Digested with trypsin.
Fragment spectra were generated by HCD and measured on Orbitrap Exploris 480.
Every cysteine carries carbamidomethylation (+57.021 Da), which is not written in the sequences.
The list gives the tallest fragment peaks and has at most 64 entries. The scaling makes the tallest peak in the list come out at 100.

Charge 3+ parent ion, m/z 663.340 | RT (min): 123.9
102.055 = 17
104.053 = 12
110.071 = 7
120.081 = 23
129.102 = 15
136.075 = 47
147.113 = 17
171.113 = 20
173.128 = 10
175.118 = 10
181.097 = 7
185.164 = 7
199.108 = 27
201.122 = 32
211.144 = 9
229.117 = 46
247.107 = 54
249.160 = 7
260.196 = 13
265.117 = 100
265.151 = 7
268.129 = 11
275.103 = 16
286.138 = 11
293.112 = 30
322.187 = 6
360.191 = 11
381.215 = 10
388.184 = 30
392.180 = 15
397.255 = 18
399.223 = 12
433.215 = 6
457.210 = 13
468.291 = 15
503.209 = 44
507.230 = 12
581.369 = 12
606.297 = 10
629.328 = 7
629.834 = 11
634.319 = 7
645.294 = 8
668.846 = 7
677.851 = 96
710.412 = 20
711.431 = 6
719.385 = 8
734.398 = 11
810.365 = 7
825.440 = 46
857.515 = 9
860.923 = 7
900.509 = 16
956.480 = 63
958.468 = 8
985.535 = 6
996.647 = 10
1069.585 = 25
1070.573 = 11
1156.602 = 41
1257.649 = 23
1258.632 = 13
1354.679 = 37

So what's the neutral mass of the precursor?
The value is 1986.998 Da, the product of (m/z − 1.00728) and 3.

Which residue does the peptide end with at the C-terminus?
K, that is, lysine.

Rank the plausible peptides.
  EYLDLPTSLMDELAHLK (prob. 0.99)

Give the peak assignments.
a1 = 102.055, imm(M) = 104.053, imm(H) = 110.071, y1-H2O = 129.102, imm(Y) = 136.075, y1 = 147.113, internal-PT-CO = 171.113, internal-SL-CO = 173.128, internal-PT-H2O = 181.097, internal-PT = 199.108, internal-SL = 201.122, internal-LP = 211.144, internal-LD = 229.117, y2 = 260.196, a2 = 265.117, internal-PTS-H2O = 268.129, b2-H2O = 275.103, internal-PTS = 286.138, b2 = 293.112, internal-LAH = 322.187, b3-H2O = 388.184, internal-YLD = 392.180, y3 = 397.255, internal-LPTS = 399.223, y4 = 468.291, b4-H2O = 503.209, y5 = 581.369, y11^2+ = 629.328, b5 = 634.319, y12-H2O^2+ = 668.846, y12^2+ = 677.851, y6 = 710.412, y13^2+ = 734.398, y7 = 825.440, y8 = 956.480, y9 = 1069.585, y10 = 1156.602, y11 = 1257.649, y12 = 1354.679

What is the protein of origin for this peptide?
ATP-binding component of ABC transporter (RL2660, Q1MFX5, Rhizobium johnstonii), residues 125 to 141; it is shared, with other genes numbering 10.

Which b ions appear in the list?
b2 and b5.